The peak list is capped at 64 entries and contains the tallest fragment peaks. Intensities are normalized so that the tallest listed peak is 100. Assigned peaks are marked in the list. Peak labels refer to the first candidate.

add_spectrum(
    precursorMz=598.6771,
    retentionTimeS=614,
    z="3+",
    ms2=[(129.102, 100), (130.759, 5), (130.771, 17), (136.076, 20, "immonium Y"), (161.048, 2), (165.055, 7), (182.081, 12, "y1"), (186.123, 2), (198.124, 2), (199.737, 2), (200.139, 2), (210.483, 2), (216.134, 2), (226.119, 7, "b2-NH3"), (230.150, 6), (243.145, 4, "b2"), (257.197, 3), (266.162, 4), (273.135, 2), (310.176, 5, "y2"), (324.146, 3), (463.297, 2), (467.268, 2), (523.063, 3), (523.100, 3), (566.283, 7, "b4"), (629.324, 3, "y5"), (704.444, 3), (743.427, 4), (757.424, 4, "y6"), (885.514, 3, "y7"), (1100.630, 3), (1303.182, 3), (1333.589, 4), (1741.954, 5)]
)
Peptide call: KNWHKSKKKAFTKY
P(correct): 0.99
Chemical formula: C85H132N24O19
Precursor mass error: -0.3 ppm
Share of listed intensity explained: 25%
Backbone bonds with an ion: 7 of 13
Protein match: Large ribosomal subunit protein uL3 (RPL3, P39023)
Residues: 120-133
Observed mass: 1793.009 Da
Residues whose order the peaks leave open: K1-N2, W3-H4, K5-K7, A10-T12

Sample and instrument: Organism(s): Homo sapiens. Sample details: material: leukemic blasts; clinical group: acute myeloid leukemia; extract: MHC class I peptides. The workflow contained no protease digestion step. The instrument used was Q Exactive HF.